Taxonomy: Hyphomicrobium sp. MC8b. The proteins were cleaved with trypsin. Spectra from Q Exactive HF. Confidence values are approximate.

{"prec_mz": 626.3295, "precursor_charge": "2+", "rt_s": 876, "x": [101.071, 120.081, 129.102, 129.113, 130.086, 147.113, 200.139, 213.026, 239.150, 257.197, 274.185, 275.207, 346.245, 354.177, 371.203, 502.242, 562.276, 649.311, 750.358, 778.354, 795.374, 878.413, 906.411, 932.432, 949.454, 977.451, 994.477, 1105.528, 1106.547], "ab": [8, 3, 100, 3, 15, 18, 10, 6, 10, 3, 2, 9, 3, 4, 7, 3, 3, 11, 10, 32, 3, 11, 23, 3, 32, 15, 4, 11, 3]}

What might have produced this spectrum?
VRDMFEQAKK
Estimated probability: 99%

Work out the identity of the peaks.
Imm-Q (101.071); Imm-F (120.081); y1-H2O (129.102); Imm-R (129.113); y1-NH3 (130.086); y1 (147.113); int AK (200.139); b2-NH3 (239.150); y2-H2O (257.197); y2 (275.207); y3 (346.245); b3-NH3 (354.177); b3 (371.203); b4 (502.242); b5 (649.311); a6 (750.358); b6 (778.354); a7 (878.413); b7 (906.411); a8 (949.454); b8 (977.451)

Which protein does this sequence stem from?
ATP-dependent zinc metalloprotease FtsH (ftsH, A0A1I7MZQ3, Hyphomicrobium facile), residues 241 to 250; the same sequence is also encoded elsewhere (other genes: 1).

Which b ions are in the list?
b3, b4, b5, b6, b7 and b8.

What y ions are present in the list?
y1, y2 and y3.